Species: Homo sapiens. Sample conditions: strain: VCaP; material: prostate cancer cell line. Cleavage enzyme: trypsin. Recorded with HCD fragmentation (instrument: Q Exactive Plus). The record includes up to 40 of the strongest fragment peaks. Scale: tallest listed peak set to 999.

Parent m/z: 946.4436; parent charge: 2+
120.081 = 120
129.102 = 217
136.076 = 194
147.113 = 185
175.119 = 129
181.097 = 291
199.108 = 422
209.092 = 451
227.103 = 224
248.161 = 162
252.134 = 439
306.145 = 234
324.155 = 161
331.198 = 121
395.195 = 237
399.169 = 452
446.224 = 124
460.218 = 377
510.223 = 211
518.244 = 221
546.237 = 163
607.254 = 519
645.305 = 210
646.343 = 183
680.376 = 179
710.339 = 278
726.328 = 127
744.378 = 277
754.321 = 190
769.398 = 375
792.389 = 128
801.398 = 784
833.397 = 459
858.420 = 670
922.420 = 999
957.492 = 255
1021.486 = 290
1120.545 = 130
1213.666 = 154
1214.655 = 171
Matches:
* EPPPGM(ox)FVVPDTVDM(ox)TK [almost certain]
Calculated monoisotopic mass: 1890.8743 Da
Mass error: -0.9 ppm
Matched intensity: 81%
Backbone bonds with an ion: 10 of 16
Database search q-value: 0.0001
Protein: Ubiquitin-conjugating enzyme E2 Z (UBE2Z, Q9H832)
Protein's organism: Homo sapiens
Order not fixed by the main ion series: E1-P2, P4-F7, P10-D11, T12-V13
Fragment assignments:
120.081 = 120 (imm. F)
129.102 = 217 (y1-H2O)
136.076 = 194 (n/a)
147.113 = 185 (y1)
175.119 = 129 (n/a)
181.097 = 291 (n/a)
199.108 = 422 (a2)
209.092 = 451 (b2-H2O)
227.103 = 224 (b2)
248.161 = 162 (y2)
252.134 = 439 (internal PPG)
306.145 = 234 (b3-H2O)
324.155 = 161 (b3)
331.198 = 121 (y3-CH4SO)
395.195 = 237 (y3)
399.169 = 452 (internal PPGM(ox))
446.224 = 124 (y4-CH4SO)
460.218 = 377 (b5-H2O)
510.223 = 211 (y4)
518.244 = 221 (n/a)
546.237 = 163 (internal PPGM(ox)F)
607.254 = 519 (b6-H2O)
645.305 = 210 (internal PPGM(ox)FV)
646.343 = 183 (y6-CH4SO)
680.376 = 179 (n/a)
710.339 = 278 (y6)
726.328 = 127 (n/a)
744.378 = 277 (n/a)
754.321 = 190 (b7-H2O)
769.398 = 375 (n/a)
792.389 = 128 (n/a)
801.398 = 784 (y15-CH4SO++)
833.397 = 459 (y15++)
858.420 = 670 (y8-CH4SO)
922.420 = 999 (y8)
957.492 = 255 (y9-CH4SO)
1021.486 = 290 (y9)
1120.545 = 130 (y10)
1213.666 = 154 (n/a)
1214.655 = 171 (n/a)